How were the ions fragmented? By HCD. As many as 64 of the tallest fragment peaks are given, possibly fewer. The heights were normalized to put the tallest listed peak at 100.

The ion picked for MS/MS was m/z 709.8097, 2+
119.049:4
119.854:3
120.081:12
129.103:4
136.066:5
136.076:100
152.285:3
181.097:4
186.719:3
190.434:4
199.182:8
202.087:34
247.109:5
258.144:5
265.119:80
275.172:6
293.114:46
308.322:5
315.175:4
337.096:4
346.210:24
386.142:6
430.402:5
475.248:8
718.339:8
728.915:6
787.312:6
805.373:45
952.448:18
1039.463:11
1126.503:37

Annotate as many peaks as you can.
immonium F (120.081), y1-H2O (129.103), immonium Y (136.076), y2-NH3 (258.144), a2 (265.119), y2 (275.172), b2 (293.114), y3 (346.210), y4 (475.248), y6 (718.339), y7 (805.373), y8 (952.448), y9 (1039.463), y10 (1126.503)

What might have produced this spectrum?
YESSFSNEEAQK
Confidence in the match: 0.99

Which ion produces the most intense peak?
m/z: 136.076 | Ion: immonium Y | Description: the immonium ion of tyrosine

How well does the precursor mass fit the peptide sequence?
Against the calculated m/z of 709.8072, the error is +3.6 ppm.